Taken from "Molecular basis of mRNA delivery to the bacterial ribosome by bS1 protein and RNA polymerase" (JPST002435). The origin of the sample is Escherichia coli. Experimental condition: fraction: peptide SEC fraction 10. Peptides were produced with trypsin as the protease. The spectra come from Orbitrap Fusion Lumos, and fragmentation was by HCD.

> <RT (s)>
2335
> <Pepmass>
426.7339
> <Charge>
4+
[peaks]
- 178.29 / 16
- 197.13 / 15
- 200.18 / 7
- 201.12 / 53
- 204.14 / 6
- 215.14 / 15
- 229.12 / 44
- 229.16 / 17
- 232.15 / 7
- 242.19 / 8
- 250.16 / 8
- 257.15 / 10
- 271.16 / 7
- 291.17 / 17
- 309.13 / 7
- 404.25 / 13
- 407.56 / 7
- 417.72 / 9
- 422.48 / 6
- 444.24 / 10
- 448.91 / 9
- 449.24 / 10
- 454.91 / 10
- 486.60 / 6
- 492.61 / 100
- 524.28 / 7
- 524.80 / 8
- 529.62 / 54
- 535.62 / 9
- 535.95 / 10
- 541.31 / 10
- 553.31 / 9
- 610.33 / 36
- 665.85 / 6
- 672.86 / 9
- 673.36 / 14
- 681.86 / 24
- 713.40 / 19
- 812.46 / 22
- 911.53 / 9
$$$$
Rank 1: VELE[Methyl]NGHVVTAHISGK
Conf.: 0.90
Competing matches: none
Mods: methylation on E4; Molecular formula: C74H122N22O24; Theoretical neutral mass: 1702.9002 Da; Observed mass: 1702.906 Da
Marked peaks: 201.12: a2, 204.14: y2, 229.12: b2, 229.16: int LE[Methyl]-CO, 257.15: int LE[Methyl], 271.16: y5 2+, 291.17: y3, 309.13: int NGH, 404.25: y4, 454.91: y13 3+, 492.61: y14 3+, 524.80: y10 2+, 535.62: y15 3+, 535.95: y15 3+ iso1, 541.31: y5, 553.31: y11 2+, 610.33: y12 2+, 672.86: y13-H2O 2+, 673.36: y13-H2O 2+ iso1, 681.86: y13 2+, 713.40: y7, 812.46: y8, 911.53: y9